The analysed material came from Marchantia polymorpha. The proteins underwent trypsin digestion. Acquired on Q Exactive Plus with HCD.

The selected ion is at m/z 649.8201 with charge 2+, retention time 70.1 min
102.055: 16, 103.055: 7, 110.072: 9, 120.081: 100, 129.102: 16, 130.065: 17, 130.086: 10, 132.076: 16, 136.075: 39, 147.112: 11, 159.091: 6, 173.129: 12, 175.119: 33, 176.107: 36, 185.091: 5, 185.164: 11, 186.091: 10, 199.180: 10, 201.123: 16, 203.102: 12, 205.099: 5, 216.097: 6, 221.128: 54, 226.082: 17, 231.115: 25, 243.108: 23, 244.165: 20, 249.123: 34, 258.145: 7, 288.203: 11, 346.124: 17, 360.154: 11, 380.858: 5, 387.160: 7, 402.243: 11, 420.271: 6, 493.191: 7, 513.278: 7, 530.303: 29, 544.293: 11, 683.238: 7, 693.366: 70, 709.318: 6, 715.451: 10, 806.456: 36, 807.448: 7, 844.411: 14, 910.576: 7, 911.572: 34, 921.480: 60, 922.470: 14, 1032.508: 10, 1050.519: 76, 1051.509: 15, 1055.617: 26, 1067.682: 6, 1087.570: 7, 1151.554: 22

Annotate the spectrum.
{"y1 +R": 175.119, "y2 +L": 288.203, "y3 +N": 402.243, "y4 +Q": 530.303, "y5 +Y": 693.366, "y6 +L": 806.456, "y7 +D": 921.480, "y8 +E": 1050.519, "y9 +T": 1151.554, "b2 +FT": 249.123, "b4 +ED": 493.191, "y4-NH3": 513.278, "y8-H2O": 1032.508, "b2-H2O": 231.115, "b3-H2O": 360.154, "a2": 221.128, "internal-QN": 243.108, "internal-TED": 346.124, "immonium E": 102.055, "immonium F": 120.081, "immonium Y": 136.075}

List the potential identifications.
FTEDLYQNLR
Match confidence: 0.99